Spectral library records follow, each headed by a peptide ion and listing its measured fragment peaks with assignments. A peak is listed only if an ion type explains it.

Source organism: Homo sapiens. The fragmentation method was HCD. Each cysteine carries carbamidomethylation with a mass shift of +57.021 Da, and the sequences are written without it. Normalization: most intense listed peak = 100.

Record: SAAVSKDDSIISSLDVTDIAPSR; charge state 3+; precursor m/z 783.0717
131.082 11 a2
147.077 2 internal SS-CO
157.061 3 internal SS-H2O
158.093 3 y1-NH3
159.077 16 b2
173.129 10 internal SI-CO
175.072 5 internal SS
175.119 25 y1
183.113 3 internal SI-H2O
185.092 8 internal PS
187.109 8 internal VS
201.124 10 internal SI
215.104 4 internal DV
229.118 4 internal LD
230.114 21 b3
262.151 3 y2
270.145 9 internal ISS-H2O
288.156 4 internal ISS
298.141 5 internal DSI-H2O
301.189 6 a4
316.151 11 internal DSI
329.183 7 b4
341.194 6 y3-H2O
342.177 13 y3-NH3
359.204 100 y3
403.184 14 internal SSLD
412.230 3 y4-H2O
413.216 5 y4-NH3
416.217 2 b5
430.242 69 y4
431.179 3 internal DDSI
543.327 47 y5
658.354 29 y6
741.388 3 y7-H2O
745.380 4 b15^2
759.401 46 y7
774.369 3 b8
843.391 4 b9-H2O
858.468 14 y8
861.393 8 b9
956.472 8 b10-H2O
973.498 26 y9
974.489 36 b10
1069.554 2 b11-H2O
1086.585 4 y10
1087.566 9 b11
1260.653 3 y12
P(correct): 99%

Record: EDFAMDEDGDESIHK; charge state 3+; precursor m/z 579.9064
110.073 7 immonium H
120.082 100 immonium F
129.104 10 y1-H2O
130.088 4 y1-NH3
147.114 13 y1
175.092 15 internal AM-CO
191.120 10 internal FA-CO
203.087 5 internal AM
217.084 23 a2
219.082 10 internal MD-CO
219.115 11 internal FA
227.069 17 b2-H2O
245.079 40 b2
247.077 16 internal MD
266.164 12 y2-H2O
284.175 26 y2
360.107 4 internal DED
374.139 38 b3-H2O
376.124 4 internal MDE
393.197 8 y7^2
397.262 4 y3
445.176 25 b4-H2O
450.711 10 y8^2
463.186 3 b4
484.294 14 y4
491.152 3 internal MDED
506.230 10 y9-H2O^2
515.233 7 y9^2
572.746 32 y10^2
595.330 7 y5-H2O
613.338 12 y5
629.269 8 y11-H2O^2
638.266 29 y11^2
673.784 18 y12^2
728.366 4 y6
747.313 4 y13^2
785.389 28 y7
882.404 4 y8-H2O
900.413 34 y8
1011.448 4 y9-H2O
1029.459 21 y9
1126.475 3 y10-H2O
1144.486 28 y10
P(correct): 99%